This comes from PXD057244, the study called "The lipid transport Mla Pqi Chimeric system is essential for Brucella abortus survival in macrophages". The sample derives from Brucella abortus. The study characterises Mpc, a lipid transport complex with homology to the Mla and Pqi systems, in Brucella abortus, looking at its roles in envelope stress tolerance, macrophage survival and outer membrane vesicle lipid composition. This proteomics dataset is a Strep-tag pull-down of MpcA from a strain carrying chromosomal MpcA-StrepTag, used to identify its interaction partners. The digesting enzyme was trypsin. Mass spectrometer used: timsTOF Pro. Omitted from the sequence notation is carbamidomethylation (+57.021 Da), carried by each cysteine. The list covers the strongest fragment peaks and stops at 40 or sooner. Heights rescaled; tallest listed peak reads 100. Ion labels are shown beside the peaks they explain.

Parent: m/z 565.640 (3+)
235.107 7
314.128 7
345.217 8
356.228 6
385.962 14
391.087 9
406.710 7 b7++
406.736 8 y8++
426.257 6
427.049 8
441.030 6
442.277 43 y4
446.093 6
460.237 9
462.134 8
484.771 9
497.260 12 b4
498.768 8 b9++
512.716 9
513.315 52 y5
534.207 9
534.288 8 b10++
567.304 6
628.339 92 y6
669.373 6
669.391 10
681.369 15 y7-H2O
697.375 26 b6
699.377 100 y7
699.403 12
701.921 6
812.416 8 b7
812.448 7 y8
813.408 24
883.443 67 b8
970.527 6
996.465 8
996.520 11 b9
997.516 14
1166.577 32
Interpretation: RPGWSLDALADAPLGR - high
Modified residues: none
Elemental formula: C75H119N23O22
Intensity explained: 65%
Backbone bonds with an ion: 8 of 15
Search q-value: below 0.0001
Protein: phosphoserine transaminase (serC, Q57BJ3)
Location: 24-39
Organism: Brucella abortus
Neutral mass: 1693.898 Da
Order taken from the database: R1-W4, S5-L6, P13-R16